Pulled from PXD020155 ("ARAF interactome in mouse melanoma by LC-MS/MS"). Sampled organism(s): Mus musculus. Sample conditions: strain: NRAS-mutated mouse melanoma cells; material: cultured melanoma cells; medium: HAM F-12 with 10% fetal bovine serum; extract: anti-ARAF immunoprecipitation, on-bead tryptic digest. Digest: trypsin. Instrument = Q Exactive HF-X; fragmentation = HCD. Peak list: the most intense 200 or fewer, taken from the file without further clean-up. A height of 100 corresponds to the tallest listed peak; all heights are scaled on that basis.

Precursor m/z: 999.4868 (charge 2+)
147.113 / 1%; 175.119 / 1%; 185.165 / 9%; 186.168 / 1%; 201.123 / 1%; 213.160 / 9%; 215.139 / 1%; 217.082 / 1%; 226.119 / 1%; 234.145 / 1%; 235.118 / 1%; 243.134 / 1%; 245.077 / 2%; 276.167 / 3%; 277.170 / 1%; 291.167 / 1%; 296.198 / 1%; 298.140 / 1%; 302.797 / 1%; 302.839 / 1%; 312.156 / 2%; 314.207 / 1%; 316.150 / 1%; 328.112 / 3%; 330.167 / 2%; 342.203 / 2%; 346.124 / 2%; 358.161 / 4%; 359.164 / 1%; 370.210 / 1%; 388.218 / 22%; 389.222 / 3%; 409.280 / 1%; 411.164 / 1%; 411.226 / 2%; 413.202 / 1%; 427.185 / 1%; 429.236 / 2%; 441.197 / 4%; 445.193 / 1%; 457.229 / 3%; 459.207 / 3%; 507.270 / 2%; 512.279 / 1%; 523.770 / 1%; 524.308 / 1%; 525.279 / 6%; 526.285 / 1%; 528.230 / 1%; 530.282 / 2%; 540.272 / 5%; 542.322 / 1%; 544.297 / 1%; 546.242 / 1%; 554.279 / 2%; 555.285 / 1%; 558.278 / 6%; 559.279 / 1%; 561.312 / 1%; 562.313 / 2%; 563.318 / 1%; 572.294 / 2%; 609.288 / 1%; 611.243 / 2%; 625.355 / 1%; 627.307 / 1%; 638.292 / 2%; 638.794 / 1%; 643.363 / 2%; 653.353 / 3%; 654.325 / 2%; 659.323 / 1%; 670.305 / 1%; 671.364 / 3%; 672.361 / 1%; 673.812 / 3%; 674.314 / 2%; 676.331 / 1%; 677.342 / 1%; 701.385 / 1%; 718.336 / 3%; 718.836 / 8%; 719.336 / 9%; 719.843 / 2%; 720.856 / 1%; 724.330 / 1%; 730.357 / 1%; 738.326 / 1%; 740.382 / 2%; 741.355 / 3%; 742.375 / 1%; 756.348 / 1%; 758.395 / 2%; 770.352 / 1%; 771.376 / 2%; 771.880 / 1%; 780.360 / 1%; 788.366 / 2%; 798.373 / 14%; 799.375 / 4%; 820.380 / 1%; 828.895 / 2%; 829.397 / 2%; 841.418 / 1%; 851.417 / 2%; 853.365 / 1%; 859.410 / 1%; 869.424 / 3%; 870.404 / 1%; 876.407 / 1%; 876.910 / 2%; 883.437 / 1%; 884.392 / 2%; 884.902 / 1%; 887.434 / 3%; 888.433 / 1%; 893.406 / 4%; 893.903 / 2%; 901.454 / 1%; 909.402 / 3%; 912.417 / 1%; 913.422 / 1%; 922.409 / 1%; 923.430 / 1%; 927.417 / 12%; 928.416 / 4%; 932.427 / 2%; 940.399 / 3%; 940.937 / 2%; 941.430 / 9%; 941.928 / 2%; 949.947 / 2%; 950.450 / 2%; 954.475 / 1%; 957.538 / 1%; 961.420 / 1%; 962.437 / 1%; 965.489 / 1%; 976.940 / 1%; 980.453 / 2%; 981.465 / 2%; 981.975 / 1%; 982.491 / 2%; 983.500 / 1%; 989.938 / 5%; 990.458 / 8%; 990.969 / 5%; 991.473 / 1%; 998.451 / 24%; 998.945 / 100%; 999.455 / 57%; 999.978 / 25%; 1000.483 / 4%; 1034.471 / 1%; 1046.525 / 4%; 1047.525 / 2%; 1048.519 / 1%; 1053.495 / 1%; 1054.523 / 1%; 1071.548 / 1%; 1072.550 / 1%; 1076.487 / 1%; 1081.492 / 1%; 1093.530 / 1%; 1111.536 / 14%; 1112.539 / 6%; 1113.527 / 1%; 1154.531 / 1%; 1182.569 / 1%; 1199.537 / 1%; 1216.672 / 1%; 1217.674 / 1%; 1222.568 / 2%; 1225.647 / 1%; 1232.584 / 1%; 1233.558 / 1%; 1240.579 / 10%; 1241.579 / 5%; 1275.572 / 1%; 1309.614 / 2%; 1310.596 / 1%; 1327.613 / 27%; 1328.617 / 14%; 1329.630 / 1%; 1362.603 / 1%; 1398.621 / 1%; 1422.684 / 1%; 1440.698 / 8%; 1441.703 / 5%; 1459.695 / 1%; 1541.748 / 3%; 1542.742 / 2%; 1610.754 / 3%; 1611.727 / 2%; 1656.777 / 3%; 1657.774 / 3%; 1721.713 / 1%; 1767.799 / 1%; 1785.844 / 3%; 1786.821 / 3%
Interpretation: VLEDTLSELAEGSEHPGSK
Certainty: secure
Alternatives: none found
Modified residues: none
Chemical formula: C84H136N22O34
Theoretical neutral mass: 1996.9589 Da
Explained intensity: 46%
Protein's organism: Mus musculus
Peak labels: 1327.613 (y13); 388.218 (y4); 1111.536 (y11); 798.373 (y8); 1328.617 (y13 13C); 927.417 (y9); 1240.579 (y12); 941.430 (y18-NH3 2+); 185.165 (a2); 213.160 (b2); 1440.698 (y14); 558.278 (b5); 1112.539 (y11 13C); 525.279 (y5); 540.272 (b5-H2O); 1241.579 (y12 13C); 1441.703 (y14 13C); 893.406 (y17 2+); 799.375 (y8 13C); 358.161 (int LED); 928.416 (y9 13C); 1656.777 (y16); 1610.754 (b15); 457.229 (b4); 671.364 (b6); 653.353 (b6-H2O); 389.222 (y4 13C); 328.112 (int EDT-H2O); 887.434 (b8); 1541.748 (y15); 869.424 (b8-H2O); 459.207 (int LEDT); 1657.774 (y16 13C); 741.355 (y7); 909.402 (y9-H2O); 1309.614 (y13-H2O); 941.928 (y18-NH3 2+ 13C); 950.450 (y18 2+ 13C); 1542.742 (y15 13C); 346.124 (int EDT); 893.903 (y17 2+ 13C); 654.325 (y6); 828.895 (y16 2+); 980.453 (y10-H2O); 1222.568 (y12-H2O); 245.077 (int ED); 740.382 (b7-H2O); 530.282 (a5); 758.395 (b7); 429.236 (a4); 312.156 (int DTL-H2O); 643.363 (a6); 981.465 (y10-H2O 13C); 507.270 (y5-H2O); 330.167 (int DTL); 771.376 (y15 2+); 342.203 (b3); 829.397 (y16 2+ 13C); 940.937 (y18-H2O 2+); 949.947 (y18 2+); 291.167 (y3); 724.330 (y7-NH3); 1093.530 (y11-H2O); 215.139 (int TL); 314.207 (a3); 217.082 (int DT); 559.279 (b5 13C); 1329.630 (y13 13C2); 243.134 (int LE); 720.856 (y14 2+); 234.145 (y2); 771.880 (y15 2+ 13C); 147.113 (y1); 820.380 (y16-NH3 2+); 370.210 (y4-H2O); 1310.596 (y13-NH3); 1767.799 (y17-H2O); 1071.548 (b10); 526.285 (y5 13C); 888.433 (b8 13C); 1072.550 (b10 13C); 780.360 (y8-H2O); 411.164 (int GSEH); 186.168 (a2 13C); 235.118 (int HP); 359.164 (int LED 13C); 672.361 (b6 13C); 1422.684 (y14-H2O); 201.123 (int LS)